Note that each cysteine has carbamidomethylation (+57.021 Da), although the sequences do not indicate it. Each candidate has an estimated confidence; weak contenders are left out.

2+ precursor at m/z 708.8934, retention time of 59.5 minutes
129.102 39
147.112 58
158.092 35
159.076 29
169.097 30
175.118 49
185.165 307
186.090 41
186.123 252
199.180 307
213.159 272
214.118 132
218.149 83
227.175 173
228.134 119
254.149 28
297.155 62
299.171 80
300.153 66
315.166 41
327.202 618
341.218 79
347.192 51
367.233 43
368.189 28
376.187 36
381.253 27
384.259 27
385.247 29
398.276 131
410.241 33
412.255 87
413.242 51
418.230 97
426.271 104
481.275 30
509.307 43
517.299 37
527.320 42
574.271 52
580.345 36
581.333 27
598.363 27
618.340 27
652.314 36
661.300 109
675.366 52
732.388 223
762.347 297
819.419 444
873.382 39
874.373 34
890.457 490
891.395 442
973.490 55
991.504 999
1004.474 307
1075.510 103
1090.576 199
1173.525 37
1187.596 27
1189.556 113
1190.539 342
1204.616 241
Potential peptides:
#1 VLNVTASGGTVAEAK	fairly confident, 90%
Elemental formula: C60H105N17O22 | Matched intensity: 63% | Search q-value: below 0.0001 | Observed mass: 1415.772 Da
Fragment annotation:
129.102: y(1)-H2O
147.112: y(1)
159.076: internal AS
185.165: a(2)
186.123: internal NV-CO
213.159: b(2)
214.118: internal NV
218.149: y(2)
228.134: internal LN
297.155: internal NVT-H2O
300.153: internal VAE
315.166: internal NVT
327.202: b(3)
347.192: y(3)
398.276: a(4)
418.230: y(4)
426.271: b(4)
509.307: b(5)-H2O
517.299: y(5)
527.320: b(5)
580.345: b(6)-H2O
581.333: b(6)-NH3
618.340: y(6)
675.366: y(7)
732.388: y(8)
819.419: y(9)
890.457: y(10)
973.490: y(11)-H2O
991.504: y(11)
1090.576: y(12)
1187.596: y(13)-NH3
1204.616: y(13)
Another precursor seems to contribute: ILNALETSNNGNR, charge 2, m/z 708.36; its peaks: y(1) 175.118, b(2) 227.175, b(3) 341.218, b(4) 412.255, y(5) 574.271, y(6) 661.300, y(7) 762.347, y(8) 891.395, y(9) 1004.474, y(10) 1075.510, y(11) 1189.556

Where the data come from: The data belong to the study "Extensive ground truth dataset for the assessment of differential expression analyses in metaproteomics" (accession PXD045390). Digested with trypsin. The instrument was Orbitrap Exploris 480, and the fragmentation method was HCD.